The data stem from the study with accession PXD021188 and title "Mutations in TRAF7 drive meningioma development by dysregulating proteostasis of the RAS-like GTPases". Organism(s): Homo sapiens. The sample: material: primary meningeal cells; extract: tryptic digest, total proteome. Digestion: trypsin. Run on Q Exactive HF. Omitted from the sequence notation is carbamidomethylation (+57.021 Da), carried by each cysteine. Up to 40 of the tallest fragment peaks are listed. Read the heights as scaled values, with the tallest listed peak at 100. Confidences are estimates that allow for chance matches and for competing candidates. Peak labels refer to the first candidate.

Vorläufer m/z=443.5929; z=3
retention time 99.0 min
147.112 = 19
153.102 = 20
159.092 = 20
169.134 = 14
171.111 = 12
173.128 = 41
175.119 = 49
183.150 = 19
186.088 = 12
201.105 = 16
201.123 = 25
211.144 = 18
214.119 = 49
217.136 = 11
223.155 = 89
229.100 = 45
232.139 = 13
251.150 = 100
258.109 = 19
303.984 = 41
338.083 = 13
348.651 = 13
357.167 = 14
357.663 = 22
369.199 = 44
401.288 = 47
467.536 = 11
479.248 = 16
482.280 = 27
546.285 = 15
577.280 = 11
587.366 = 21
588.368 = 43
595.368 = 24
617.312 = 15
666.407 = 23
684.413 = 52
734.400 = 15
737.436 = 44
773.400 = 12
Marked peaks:
175.12	y1
232.14	y2
369.20	y3
482.28	y4
595.37	y5
666.41	y6
737.44	y7
251.15	b2
479.25	b4
734.40	b7
223.16	a2
Potential peptides: {"HLPMIAALLHGR": "99%"}
Theoretical neutral mass: 1327.7547 Da
Share of listed intensity explained: 40%
Bond coverage: 9 of 11
Protein: Integrator complex subunit 1 (INTS1, Q8N201)
Organism: Homo sapiens
Residues whose order the peaks leave open: H1-L2, P3-M4